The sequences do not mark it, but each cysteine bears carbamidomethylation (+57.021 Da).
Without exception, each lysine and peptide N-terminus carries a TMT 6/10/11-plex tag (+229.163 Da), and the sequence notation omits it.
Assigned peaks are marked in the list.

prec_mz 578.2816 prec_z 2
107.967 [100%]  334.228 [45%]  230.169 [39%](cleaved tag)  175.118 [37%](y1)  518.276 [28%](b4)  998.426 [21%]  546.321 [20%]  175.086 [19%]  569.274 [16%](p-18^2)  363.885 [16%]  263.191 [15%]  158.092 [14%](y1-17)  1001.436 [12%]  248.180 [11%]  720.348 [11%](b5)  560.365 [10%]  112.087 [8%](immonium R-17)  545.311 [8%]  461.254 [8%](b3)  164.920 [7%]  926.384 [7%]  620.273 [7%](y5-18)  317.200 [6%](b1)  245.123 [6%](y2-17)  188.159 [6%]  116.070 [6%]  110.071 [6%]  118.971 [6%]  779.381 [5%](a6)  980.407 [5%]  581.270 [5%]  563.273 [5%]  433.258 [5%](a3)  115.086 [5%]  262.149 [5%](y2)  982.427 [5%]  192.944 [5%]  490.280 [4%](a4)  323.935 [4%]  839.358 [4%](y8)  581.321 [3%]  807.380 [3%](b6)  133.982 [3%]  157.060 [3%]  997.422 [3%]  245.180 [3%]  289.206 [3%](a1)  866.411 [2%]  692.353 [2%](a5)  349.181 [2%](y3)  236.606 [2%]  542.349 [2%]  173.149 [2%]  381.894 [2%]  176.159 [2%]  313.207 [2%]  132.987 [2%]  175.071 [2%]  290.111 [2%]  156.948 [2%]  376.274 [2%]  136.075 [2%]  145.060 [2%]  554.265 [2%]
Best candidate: SGSGW[Oxidation]SSSR
Confidence: very likely
Modified residues: oxidation on W5
Error: -2.8 ppm
Bonds covered: 7 of 8
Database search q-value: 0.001
Source protein: Hornerin (HRNR, Q86YZ3)
Precursor neutral mass: 1154.549 Da
Stretches of unproven order: G2-S3

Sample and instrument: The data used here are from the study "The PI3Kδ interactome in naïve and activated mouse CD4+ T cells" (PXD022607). This one is from Mus musculus. Experimental condition: material: CD4+ T cell blasts; extract: streptavidin affinity purification; mixed: p110δ-AviTag vs control pull-down, unstimulated vs TCR-stimulated. The peptides result from digestion with trypsin. Peptides were fragmented with HCD and the spectra were recorded on Q Exactive Plus.